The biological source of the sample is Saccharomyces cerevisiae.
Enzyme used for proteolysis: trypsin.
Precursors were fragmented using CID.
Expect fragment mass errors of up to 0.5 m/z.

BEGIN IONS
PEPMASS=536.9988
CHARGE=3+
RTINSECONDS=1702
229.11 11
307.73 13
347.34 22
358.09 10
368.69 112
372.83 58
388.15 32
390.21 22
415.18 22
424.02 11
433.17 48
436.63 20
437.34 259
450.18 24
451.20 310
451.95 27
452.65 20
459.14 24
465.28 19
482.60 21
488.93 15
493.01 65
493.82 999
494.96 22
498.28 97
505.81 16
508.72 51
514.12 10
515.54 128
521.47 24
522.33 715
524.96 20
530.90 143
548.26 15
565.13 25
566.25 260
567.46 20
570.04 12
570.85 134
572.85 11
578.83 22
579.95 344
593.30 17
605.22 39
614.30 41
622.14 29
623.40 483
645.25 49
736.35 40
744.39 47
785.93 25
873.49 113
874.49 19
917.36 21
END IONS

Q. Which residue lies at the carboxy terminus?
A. The residue is lysine (K).

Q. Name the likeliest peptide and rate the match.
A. (itraq8)-GGLIVELGDK(itraq8)
Estimated confidence: confident, 99%

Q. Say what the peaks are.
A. b7^2+ at 493.82; b8^2+ at 522.33; y3 at 623.40; b9^2+ at 579.95; y1 at 451.20; y2 at 566.25; b6^2+ at 437.34; b9-H2O^2+ at 570.85; b6 at 873.49; y4^2+ at 368.69; b5^2+ at 372.83; b4 at 645.25; b5 at 744.39; y4 at 736.35; y3-H2O at 605.22; b6 iso1 at 874.49

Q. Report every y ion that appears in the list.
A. y1, y2, y3 and y4.

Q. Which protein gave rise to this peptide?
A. ATP synthase subunit 5, mitochondrial (ATP5, P09457), residues 182 to 191.

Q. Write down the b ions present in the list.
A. b4, b5, b6, b7, b8 and b9.

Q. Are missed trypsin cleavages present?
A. None.